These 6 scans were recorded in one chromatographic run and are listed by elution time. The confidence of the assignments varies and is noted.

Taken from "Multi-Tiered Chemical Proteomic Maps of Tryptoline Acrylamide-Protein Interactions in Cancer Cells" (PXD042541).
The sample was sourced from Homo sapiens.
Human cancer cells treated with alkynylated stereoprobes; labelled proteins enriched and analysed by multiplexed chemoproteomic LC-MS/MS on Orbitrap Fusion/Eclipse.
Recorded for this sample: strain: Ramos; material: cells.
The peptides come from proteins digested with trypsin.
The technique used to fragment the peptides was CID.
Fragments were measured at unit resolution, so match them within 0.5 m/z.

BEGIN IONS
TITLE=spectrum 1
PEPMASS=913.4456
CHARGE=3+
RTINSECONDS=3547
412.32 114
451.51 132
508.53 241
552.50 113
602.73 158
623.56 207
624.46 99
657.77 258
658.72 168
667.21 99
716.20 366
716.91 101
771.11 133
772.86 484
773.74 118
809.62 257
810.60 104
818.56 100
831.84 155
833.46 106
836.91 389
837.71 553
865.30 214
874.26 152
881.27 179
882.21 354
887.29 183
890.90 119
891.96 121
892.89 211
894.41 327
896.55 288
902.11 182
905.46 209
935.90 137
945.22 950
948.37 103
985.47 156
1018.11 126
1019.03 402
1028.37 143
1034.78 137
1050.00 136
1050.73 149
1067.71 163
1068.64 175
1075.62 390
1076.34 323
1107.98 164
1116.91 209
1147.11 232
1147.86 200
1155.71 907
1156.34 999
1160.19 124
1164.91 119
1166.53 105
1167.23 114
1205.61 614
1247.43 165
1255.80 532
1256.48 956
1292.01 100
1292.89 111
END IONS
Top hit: TQTVC[Carbamidomethyl]NFTDGALVQHQEWDGK[TMTpro] [confident, 99%]
Labelled peaks:
772.86  y10^2+
836.91  y12^2+ or b15^2+
716.20  y9^2+
894.41  y13^2+
809.62  y4
508.53  y2
623.56  y3
1067.71  b9
602.73  y7^2+
451.51  y1
1018.11  y15^2+
412.32  b4-H2O
833.46  b7-H2O
810.60  y4 13C
624.46  y3 13C

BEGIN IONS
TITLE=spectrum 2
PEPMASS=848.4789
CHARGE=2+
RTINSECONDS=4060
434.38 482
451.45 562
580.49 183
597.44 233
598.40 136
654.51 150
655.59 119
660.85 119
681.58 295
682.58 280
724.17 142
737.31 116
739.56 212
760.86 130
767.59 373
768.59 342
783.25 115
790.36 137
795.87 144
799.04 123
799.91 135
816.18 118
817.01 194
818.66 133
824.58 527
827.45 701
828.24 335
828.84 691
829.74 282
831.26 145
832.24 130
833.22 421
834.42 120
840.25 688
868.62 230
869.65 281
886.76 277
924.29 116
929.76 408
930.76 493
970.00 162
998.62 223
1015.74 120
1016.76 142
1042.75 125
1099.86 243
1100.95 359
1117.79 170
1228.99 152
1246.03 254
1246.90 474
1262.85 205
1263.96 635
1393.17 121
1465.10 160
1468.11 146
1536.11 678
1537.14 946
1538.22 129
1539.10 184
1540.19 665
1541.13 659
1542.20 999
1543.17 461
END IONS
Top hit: [TMTpro]-EYGLTFTEK[TMTpro] [confident, 99%]
Labelled peaks:
451.45  y1
434.38  b1
929.76  y5
767.59  b4
681.58  y3
1099.86  y7
597.44  b2
868.62  b5
739.56  a4
1262.85  y8
580.49  y2
654.51  b3
1042.75  y6
1015.74  b6

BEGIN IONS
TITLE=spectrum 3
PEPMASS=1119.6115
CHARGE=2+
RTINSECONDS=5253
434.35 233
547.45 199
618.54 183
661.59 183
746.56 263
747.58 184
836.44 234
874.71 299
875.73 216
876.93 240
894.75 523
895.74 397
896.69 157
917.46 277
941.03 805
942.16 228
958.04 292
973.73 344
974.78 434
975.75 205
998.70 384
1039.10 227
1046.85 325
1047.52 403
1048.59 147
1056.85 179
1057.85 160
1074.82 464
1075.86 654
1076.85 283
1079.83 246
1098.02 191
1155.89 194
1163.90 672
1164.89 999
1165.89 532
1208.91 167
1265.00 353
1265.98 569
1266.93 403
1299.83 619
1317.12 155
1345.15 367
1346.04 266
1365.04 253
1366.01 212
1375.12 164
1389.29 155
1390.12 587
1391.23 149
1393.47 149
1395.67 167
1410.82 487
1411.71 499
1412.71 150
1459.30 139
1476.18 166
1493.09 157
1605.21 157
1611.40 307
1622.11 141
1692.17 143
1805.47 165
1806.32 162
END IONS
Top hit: [TMTpro]-ELAQQVTPGDIVSTYGVR via the M+1 peak [fairly confident, 85%]
Labelled peaks:
1163.90  y11
894.75  y8
1074.82  b7
1265.00  y12
973.73  b6
1046.85  a7
874.71  b5
746.56  b4 or y14^2+
434.35  b1
875.73  b5 13C
547.45  b2
618.54  b3
1056.85  b7-H2O

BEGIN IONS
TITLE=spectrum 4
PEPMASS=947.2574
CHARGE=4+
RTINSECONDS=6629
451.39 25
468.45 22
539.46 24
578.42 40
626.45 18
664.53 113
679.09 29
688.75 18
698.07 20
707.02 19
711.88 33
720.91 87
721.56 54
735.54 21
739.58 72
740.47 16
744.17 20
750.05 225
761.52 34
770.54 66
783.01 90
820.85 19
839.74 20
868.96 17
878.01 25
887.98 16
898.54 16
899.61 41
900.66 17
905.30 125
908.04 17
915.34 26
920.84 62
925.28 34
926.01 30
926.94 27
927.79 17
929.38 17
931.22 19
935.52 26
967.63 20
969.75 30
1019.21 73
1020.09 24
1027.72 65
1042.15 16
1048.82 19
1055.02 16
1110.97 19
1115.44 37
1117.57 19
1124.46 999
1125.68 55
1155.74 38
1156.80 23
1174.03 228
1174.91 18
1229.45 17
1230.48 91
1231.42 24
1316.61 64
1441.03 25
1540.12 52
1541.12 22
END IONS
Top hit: [TMTpro]-YASIC[Carbamidomethyl]QQN[Deamidated]GIVPIVEPEILPDGDHDLK[TMTpro]R [fairly confident, 85%]
Labelled peaks:
1124.46  y17^2+
1174.03  y18^2+
750.05  y17^3+
905.30  y13^2+
664.53  b9^2+
1230.48  y19^2+
783.01  y18^3+
720.91  b10^2+
1019.21  y15^2+
739.58  b4
1027.72  b6
1316.61  y21^2+
721.56  b4-H2O
899.61  b5
1155.74  b7
925.28  b14^2+
969.75  y14^2+
679.09  y9^2+
539.46  b2
1156.80  b7 13C
468.45  b1
735.54  y10^2+
626.45  b3
900.66  b5 13C
740.47  b4 13C

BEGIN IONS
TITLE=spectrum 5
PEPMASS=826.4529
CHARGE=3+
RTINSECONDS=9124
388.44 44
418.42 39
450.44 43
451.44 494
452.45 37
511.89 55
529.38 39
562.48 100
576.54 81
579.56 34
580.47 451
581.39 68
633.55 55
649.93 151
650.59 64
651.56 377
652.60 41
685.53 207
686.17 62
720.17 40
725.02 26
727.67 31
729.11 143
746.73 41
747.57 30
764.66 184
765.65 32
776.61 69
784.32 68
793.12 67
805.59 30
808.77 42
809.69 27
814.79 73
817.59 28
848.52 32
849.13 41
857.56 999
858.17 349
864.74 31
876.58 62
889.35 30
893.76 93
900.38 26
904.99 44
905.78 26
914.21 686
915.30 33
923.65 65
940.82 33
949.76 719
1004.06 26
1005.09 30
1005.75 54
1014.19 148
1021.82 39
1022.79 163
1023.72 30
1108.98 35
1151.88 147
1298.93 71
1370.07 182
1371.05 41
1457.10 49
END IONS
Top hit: [TMTpro]-ITGEAFVQ[Deamidated]FASQELAEK[TMTpro] [confident, 98%]
Labelled peaks:
857.56  b13^2+
949.76  b15^2+
914.21  b14^2+
451.44  y1
580.47  y2
651.56  y3
685.53  b10^2+
764.66  y4
1370.07  b10
1022.79  b7
649.93  b9^2+
1014.19  b16^2+
1151.88  b8
562.48  y2-H2O
893.76  y5
576.54  b3
1298.93  b9
776.61  b5
581.39  y2 13C
793.12  b12^2+
923.65  b6
633.55  y3-H2O
652.60  y3 13C
746.73  y4-H2O
1371.05  b10 13C
418.42  b1
452.45  y1 13C
765.65  y4 13C
1023.72  b7 13C

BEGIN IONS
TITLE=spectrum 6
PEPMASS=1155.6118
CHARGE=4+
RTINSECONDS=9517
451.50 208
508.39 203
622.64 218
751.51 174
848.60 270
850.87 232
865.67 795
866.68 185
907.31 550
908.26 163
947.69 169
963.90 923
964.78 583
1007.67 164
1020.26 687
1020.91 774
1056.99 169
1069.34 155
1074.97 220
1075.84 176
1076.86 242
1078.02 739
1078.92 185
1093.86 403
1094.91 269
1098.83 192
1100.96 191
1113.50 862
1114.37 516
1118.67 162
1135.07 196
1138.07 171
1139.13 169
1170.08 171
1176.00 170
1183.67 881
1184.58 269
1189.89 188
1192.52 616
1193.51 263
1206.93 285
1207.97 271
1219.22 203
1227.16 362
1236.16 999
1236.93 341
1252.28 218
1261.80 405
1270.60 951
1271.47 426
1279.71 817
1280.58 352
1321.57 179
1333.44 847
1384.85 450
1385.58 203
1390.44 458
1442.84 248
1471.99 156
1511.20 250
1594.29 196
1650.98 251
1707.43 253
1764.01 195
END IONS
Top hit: [TMTpro]-QTPAQYLAQHEQ[Deamidated]LLLDASASSPIDSSELLLEVNENGK[TMTpro] via the M+1 peak [doubtful, 30%] or [TMTpro]-QTPAQYLAQ[Deamidated]HEQLLLDASASSPIDSSELLLEVNENGK[TMTpro] via the M+1 peak [doubtful, 25%] or [TMTpro]-QTPAQ[Deamidated]YLAQHEQLLLDASASSPIDSSELLLEVNENGK[TMTpro] via the M+1 peak [doubtful, 20%] or [TMTpro]-Q[Deamidated]TPAQYLAQHEQLLLDASASSPIDSSELLLEVNENGK[TMTpro] via the M+1 peak [doubtful, 10%]
Labelled peaks under the best match:
1236.16  b20^2+
1279.71  b21^2+
865.67  y5
1020.91  b15^2+
1384.85  b23^2+
1093.86  y7
1206.93  y8
1207.97  y8 13C
848.60  y5-NH3
1094.91  y7 13C
1074.97  y17^2+
622.64  y3
451.50  y1
508.39  y2
1594.29  b27^2+
1189.89  y8-NH3
866.68  y5 13C
751.51  y4
947.69  y6-NH3